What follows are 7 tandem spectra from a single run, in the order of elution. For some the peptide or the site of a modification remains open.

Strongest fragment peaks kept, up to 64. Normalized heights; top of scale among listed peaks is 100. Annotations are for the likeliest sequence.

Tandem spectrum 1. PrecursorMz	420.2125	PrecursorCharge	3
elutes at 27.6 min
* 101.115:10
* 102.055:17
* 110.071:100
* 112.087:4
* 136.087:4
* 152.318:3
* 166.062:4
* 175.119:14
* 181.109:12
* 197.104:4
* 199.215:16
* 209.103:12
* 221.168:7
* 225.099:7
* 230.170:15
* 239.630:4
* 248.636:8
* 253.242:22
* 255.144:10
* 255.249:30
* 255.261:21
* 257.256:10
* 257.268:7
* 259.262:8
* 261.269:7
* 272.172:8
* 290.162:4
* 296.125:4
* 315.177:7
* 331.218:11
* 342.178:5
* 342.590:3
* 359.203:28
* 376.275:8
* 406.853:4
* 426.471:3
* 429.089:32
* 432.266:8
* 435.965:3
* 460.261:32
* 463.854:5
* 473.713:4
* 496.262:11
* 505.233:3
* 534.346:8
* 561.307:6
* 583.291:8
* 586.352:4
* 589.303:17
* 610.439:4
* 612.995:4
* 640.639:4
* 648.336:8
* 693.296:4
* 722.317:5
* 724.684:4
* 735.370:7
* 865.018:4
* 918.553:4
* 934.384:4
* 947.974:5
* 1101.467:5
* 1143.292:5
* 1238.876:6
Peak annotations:
- 102.055: imm E
- 110.071: imm H
- 112.087: imm R-17
- 175.119: y1
- 197.104: int. SH-28
- 225.099: int. SH
- 230.170: whole tag
- 239.630: y4-18^2
- 248.636: y4^2
- 255.144: y2-17
- 272.172: y2
- 331.218: b1
- 342.178: y3-17
- 359.203: y3
- 432.266: a2
- 460.261: b2
- 496.262: y4
- 561.307: a3
- 583.291: y5
- 589.303: b3
Best candidate: [TMT6plex]-TEESSHSPR
Conf.: 0.99
Runners-up: none in contention
Backbone bonds with an ion: 8 of 8
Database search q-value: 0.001
Specificity: one end was not made by the enzyme

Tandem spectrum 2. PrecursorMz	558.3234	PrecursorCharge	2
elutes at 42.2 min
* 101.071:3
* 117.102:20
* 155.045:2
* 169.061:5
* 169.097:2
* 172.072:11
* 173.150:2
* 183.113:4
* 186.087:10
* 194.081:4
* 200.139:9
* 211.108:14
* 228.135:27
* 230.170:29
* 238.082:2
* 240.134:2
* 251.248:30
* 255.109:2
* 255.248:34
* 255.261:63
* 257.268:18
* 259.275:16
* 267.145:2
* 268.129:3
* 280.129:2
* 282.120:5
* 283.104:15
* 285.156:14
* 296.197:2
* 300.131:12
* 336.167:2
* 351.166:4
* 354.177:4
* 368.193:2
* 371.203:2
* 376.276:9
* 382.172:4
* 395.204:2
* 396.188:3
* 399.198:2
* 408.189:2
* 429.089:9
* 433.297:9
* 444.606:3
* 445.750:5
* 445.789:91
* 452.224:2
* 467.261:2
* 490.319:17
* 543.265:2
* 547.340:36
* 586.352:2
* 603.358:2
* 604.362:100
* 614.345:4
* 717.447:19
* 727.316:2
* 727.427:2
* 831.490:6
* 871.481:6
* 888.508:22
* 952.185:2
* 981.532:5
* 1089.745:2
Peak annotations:
- 101.071: imm Q
- 172.072: int. GGG
- 200.139: a2
- 211.108: b2-17
- 228.135: b2
- 230.170: whole tag
- 267.145: b3-18
- 268.129: b3-17
- 285.156: b3
- 300.131: int. QGN
- 371.203: a4
- 376.276: y1
- 382.172: b4-17
- 399.198: b4
- 433.297: y2
- 490.319: y3
- 547.340: y4
- 604.362: y5
- 717.447: y6
- 831.490: y7
- 871.481: y8-17
- 888.508: y8
Best candidate: VQGNLGGGGK[TMT6plex]
Conf.: 0.99
Runners-up: none in contention
Backbone bonds with an ion: 8 of 9
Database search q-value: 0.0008

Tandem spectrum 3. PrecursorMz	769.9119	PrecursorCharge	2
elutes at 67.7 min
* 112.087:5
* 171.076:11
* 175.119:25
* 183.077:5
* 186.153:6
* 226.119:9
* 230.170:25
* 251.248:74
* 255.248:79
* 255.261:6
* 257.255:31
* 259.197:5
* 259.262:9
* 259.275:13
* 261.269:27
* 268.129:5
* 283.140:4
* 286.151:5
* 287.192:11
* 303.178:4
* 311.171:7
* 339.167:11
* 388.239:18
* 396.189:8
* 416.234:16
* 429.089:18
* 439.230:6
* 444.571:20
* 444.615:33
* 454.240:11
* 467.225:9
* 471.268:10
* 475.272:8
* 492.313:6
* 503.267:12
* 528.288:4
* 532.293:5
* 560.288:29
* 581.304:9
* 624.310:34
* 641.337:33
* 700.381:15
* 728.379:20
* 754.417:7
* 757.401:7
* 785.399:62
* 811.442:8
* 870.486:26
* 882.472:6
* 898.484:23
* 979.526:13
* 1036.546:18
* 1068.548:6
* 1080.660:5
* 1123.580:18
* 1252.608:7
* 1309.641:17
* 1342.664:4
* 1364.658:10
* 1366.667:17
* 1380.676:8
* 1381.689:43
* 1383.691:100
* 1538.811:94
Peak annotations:
- 112.087: imm R-17
- 175.119: y1
- 226.119: int. GPA
- 230.170: whole tag
- 259.197: a1
- 268.129: int. P[Oxidation]GP
- 283.140: int. GPAG
- 286.151: y3-17
- 287.192: b1
- 303.178: y3
- 339.167: int. P[Oxidation]GPA
- 388.239: a2
- 396.189: int. P[Oxidation]GPAG
- 416.234: b2
- 454.240: y5-17
- 467.225: int. P[Oxidation]GPAGA
- 471.268: y5
- 475.272: a3
- 503.267: b3
- 528.288: y6
- 532.293: a4
- 560.288: b4
- 624.310: y7-17
- 641.337: y7
- 700.381: a6
- 728.379: b6
- 754.417: y8
- 757.401: a7
- 785.399: b7
- 811.442: y9
- 870.486: a8
- 882.472: y10
- 898.484: b8
- 979.526: y11
- 1036.546: y12
- 1068.548: b10
- 1123.580: y13
- 1538.811: parent
Best candidate: [TMT6plex]-GESGPAGLP[Oxidation]GPAGAR
Conf.: 0.90
Runners-up: none in contention
Backbone bonds with an ion: 12 of 14
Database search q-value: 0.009

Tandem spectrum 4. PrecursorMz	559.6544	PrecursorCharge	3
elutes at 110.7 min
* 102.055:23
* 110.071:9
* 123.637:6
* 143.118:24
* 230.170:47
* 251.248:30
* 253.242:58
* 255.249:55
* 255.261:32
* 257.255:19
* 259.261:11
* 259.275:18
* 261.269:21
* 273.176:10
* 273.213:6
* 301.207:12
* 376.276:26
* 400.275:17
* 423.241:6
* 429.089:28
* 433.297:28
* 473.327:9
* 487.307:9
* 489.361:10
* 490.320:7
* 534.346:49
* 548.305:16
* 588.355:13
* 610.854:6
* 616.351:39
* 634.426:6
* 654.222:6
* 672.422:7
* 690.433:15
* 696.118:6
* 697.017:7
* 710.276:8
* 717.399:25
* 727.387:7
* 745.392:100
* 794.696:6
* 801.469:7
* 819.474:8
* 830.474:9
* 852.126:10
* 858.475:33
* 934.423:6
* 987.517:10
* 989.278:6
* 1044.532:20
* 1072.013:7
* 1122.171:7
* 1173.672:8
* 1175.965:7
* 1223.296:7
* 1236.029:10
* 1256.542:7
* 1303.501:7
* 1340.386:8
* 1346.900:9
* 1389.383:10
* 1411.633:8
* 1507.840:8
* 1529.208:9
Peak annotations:
- 102.055: imm E
- 230.170: whole tag
- 273.213: a1
- 301.207: b1
- 376.276: y1
- 400.275: b2
- 433.297: y2
- 487.307: b3
- 534.346: y3
- 588.355: a4
- 616.351: b4
- 672.422: y5-18
- 690.433: y5
- 717.399: a5
- 727.387: b5-18
- 745.392: b5
- 801.469: y6-18
- 819.474: y6
- 858.475: b6
- 987.517: b7
- 1044.532: b8
Best candidate: [TMT6plex]-AVSEELEGVTGK[TMT6plex]
Conf.: 0.99
Runners-up: none in contention
Backbone bonds with an ion: 11 of 11
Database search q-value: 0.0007
Specificity: one end was not made by the enzyme

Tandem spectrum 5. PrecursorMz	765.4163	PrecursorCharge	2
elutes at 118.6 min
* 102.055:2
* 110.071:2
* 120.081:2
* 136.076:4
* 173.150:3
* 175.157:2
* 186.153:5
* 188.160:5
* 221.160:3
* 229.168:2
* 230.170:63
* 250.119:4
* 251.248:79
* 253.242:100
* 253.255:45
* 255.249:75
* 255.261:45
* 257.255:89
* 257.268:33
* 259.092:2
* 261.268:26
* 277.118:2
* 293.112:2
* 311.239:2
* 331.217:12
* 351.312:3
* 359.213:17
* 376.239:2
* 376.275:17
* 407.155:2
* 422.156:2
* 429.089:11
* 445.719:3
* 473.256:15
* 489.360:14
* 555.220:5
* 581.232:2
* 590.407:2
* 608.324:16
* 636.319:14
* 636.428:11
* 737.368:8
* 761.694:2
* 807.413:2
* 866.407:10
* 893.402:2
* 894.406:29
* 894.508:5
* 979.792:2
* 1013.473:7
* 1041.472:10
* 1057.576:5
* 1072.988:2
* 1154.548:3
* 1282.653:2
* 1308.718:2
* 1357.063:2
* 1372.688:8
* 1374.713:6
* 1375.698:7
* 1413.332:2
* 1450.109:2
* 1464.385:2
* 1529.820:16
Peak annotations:
- 102.055: imm E
- 120.081: imm F
- 136.076: imm Y
- 230.170: whole tag
- 331.217: a1
- 359.213: b1
- 376.275: y1
- 473.256: b2
- 489.360: y2
- 608.324: a3
- 636.319: b3
- 636.428: y3
- 866.407: a5
- 894.406: b5
- 894.508: y5
- 1013.473: a6
- 1041.472: b6
- 1057.576: y6
- 1154.548: b7
- 1529.820: parent
Best candidate: [TMT6plex]-ENYEEFLK[TMT6plex]
Conf.: 0.99
Runners-up: none in contention
Backbone bonds with an ion: 6 of 7
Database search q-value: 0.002
Specificity: one end was not made by the enzyme

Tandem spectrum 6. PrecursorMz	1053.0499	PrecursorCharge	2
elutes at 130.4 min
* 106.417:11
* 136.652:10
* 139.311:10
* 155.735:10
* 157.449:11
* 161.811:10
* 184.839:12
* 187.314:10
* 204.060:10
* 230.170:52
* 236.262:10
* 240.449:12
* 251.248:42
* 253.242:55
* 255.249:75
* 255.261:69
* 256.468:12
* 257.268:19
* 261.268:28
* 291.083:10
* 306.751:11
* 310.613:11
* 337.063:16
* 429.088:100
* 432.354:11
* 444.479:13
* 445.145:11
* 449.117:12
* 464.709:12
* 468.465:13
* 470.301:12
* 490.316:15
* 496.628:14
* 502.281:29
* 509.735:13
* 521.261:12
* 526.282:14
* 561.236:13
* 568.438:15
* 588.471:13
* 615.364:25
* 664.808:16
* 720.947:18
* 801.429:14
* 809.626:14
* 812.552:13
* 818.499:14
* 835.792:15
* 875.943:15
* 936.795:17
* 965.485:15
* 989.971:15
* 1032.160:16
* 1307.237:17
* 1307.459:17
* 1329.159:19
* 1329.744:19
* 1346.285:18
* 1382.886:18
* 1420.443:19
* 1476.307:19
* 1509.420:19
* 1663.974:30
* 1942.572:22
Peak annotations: none
Best candidate: none found

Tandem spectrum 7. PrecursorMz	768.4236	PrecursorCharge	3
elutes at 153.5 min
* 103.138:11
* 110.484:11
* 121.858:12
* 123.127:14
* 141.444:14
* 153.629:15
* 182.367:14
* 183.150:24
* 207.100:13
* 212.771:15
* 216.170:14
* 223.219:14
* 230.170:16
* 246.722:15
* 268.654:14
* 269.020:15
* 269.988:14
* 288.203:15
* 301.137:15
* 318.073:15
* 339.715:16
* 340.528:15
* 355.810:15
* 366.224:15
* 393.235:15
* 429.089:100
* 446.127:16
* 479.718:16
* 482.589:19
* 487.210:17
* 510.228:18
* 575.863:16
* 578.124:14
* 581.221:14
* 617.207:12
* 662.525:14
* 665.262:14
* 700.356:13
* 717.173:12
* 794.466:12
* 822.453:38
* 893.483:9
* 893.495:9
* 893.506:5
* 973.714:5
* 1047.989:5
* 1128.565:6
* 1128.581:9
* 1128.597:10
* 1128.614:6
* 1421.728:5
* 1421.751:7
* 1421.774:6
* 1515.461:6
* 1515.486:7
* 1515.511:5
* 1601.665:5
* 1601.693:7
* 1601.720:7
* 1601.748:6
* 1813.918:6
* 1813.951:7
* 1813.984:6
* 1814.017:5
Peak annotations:
- 230.170: whole tag
- 288.203: y2
- 393.235: b1
- 794.466: a5
- 822.453: b5
- 893.495: b6
- 1128.597: y10
Best candidate: [TMT6plex]-YLTSQAAPLPLTAAEEELR via the M+1 peak
Conf.: 0.55
Runners-up: something unlisted 0.45

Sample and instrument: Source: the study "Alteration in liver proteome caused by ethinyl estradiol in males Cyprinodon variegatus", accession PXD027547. organism=Cyprinodon variegatus. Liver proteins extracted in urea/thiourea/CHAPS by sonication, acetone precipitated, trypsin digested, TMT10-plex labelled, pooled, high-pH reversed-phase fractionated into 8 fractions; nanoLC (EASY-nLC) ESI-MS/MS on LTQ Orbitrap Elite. Experimental condition: run type: fraction series; material: liver; sex: male; TMT mix: 5 ethinyl estradiol 100 ng/L pools and 5 solvent control (DMSO) pools; time: 7 days exposure. Digestion protease: trypsin. Source instrument: LTQ Orbitrap Elite.